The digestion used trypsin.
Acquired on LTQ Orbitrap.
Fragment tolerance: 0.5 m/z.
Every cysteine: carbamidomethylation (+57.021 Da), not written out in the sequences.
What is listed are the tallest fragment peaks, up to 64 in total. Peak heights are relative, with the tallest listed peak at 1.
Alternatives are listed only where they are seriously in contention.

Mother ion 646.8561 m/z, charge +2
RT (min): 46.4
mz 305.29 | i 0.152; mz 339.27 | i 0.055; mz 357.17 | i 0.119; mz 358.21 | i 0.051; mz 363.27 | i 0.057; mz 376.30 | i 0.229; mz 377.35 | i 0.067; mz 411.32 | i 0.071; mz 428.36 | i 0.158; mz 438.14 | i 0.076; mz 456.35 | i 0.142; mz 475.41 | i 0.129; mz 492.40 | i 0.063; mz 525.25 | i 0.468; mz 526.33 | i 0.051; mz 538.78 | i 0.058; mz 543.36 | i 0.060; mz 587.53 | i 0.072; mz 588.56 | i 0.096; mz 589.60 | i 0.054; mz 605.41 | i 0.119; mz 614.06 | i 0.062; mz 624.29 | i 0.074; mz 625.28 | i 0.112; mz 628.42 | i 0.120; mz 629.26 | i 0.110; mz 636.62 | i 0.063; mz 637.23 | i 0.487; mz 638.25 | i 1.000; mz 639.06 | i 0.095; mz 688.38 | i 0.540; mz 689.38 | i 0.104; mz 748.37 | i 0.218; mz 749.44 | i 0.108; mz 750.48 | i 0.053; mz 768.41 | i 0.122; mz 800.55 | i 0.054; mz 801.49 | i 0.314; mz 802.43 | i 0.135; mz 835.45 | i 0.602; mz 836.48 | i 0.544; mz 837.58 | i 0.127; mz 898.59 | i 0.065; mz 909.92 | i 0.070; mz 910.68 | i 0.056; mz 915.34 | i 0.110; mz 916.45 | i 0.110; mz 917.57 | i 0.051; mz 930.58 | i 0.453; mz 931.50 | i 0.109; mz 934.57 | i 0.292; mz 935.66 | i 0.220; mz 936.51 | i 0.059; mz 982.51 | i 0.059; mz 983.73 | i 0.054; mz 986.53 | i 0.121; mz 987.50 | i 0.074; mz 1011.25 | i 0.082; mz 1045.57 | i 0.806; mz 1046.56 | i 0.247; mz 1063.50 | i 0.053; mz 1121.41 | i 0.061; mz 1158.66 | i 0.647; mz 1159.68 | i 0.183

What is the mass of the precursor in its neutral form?
The expression (m/z − 1.00728) × 2 evaluates to 1291.698 Da.

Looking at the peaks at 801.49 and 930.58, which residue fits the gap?
The gap equals 129.09 and corresponds to glutamate (E), which has a residue mass of 129.04.

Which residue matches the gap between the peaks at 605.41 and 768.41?
With a residue mass of 163.06, tyrosine (Y) matches the gap of 163.00.

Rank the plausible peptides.
1. K[+6.0201]LDELYGTWR[+6.0201]	0.99

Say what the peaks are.
* 363.27 = b3
* 475.41 = b4-NH3
* 492.40 = b4
* 525.25 = y4
* 526.33 = y4 isotope
* 587.53 = b5-H2O
* 605.41 = b5
* 638.25 = prec-H2O 2+
* 688.38 = y5
* 689.38 = y5 isotope
* 768.41 = b6
* 801.49 = y6
* 802.43 = y6 isotope
* 898.59 = a8
* 930.58 = y7
* 931.50 = y7 isotope
* 1045.57 = y8
* 1046.56 = y8 isotope
* 1158.66 = y9
* 1159.68 = y9 isotope

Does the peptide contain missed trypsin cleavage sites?
No, none.

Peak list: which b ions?
b3, b4, b5 and b6.

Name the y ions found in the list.
y4, y5, y6, y7, y8 and y9.

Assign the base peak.
m/z 638.25 is labelled prec-H2O 2+, which refers to the whole peptide after loss of water.